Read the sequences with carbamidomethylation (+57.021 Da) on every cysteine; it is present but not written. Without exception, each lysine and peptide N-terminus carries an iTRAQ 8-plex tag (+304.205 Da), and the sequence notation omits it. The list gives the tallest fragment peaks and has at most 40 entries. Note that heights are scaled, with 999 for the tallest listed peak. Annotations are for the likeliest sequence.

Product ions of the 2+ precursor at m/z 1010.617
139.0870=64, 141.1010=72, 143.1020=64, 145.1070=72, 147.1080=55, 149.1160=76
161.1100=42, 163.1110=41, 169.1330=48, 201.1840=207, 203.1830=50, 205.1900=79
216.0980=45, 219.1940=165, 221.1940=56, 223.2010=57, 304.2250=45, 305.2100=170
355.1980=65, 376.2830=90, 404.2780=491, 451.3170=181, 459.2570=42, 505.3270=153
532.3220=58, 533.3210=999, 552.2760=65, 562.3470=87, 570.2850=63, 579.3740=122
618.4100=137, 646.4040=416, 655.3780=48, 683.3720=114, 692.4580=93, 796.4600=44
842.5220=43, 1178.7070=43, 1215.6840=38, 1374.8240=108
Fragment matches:
451.3170 y1+ +K
579.3740 y2+ +Q
692.4580 y3+ +I
1178.7070 y8+
1374.8240 y10+ +PV
404.2780 b1+ +V
533.3210 b2+ +E
646.4040 b3+ +I
842.5220 b5+ +PV
1215.6840 b9+
562.3470 y2-NH3+
376.2830 a1+
505.3270 a2+
618.4100 a3+
216.0980 internal SQ
355.1980 internal PVGT
570.2850 internal PVGTSQ
305.2100 whole tag
Best hit: VEIPVGTSQLIQK
How sure: 0.99
Theoretical neutral mass: 2019.2189 Da
Backbone bonds with an ion: 8 of 12
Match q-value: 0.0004
Precursor neutral mass: 2019.219 Da

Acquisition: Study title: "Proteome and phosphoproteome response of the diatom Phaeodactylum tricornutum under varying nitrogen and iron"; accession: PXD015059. The material is from Phaeodactylum tricornutum. The sample: material: cells. The sample was digested using trypsin. Tandem mass spectra were obtained on LTQ Orbitrap Velos.